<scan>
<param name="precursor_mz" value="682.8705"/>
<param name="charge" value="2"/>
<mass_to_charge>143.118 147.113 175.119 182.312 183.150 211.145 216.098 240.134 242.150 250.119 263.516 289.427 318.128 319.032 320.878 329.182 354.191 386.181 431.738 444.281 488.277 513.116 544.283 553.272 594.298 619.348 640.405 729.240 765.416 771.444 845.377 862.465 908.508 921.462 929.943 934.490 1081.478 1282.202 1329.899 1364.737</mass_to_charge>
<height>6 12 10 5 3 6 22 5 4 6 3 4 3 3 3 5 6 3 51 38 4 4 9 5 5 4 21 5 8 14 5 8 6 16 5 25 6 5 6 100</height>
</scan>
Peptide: SQLQHMPVPSIK (prob. 0.99)
Calculated mass: 1363.7282 Da
Mass error: -1.3 ppm
Share of listed intensity explained: 53%
Organism: Mus musculus
Precursor neutral mass: 1363.726 Da
Residues whose order the peaks leave open: S1-Q2, P7-V8, P9-S10
Fragment assignments: 147.113: y1 | 216.098: b2 | 329.182: b3 | 444.281: y4 | 553.272: b10++ | 594.298: b5 | 640.405: y6 | 771.444: y7 | 908.508: y8 | 921.462: b8 | 1364.737: precursor

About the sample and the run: Biological source: Mus musculus. Experimental condition: material: RNA pull-down eluate from differentiated neuronal cell lysate; extract: desthiobiotinylated RNA affinity purification. Enzyme used for proteolysis: trypsin. The instrument was Q Exactive HF. The peak lists were processed by MaxQuant, which moves fragments of known charge to their 1+ m/z.